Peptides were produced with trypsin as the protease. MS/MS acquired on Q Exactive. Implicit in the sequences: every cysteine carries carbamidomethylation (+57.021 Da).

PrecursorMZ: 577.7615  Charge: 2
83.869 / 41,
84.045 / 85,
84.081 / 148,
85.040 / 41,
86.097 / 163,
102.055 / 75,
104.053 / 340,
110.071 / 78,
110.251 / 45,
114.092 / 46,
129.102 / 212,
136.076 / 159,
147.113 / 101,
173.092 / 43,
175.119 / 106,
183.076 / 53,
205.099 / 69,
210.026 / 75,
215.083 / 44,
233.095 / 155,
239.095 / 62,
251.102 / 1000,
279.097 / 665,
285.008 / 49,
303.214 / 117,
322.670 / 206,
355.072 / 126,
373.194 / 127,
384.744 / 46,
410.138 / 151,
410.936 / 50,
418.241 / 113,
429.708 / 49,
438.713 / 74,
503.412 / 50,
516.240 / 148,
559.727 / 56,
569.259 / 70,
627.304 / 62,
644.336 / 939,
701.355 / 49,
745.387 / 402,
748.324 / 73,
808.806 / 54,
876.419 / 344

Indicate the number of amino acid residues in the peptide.
Number of residues: 9.

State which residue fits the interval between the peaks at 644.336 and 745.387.
They sit 101.051 apart, and that matches threonine (T) (residue mass 101.048).

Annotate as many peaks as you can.
ion	m/z
a2	251.102
y5	644.336
b2	279.097
y6	745.387
y7	876.419
immonium M	104.053
y1-H2O	129.102
y5++	322.670
immonium Y	136.076
internal-MT	233.095
b3	410.138
immonium K-NH3	84.081
y6++	373.194
y2	303.214
y3	418.241
y1	147.113
immonium E-H2O	84.045
immonium E	102.055
y7++	438.713
internal-MT-CO	205.099
y5-NH3	627.304
y7-H2O++	429.708
internal-MT-H2O	215.083

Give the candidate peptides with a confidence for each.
{"DYMTPEDRK": "very strong, 99%"}

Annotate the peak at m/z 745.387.
The annotation at m/z 745.387 is y6, which stands for the last 6 residues (TPEDRK), charge 1+.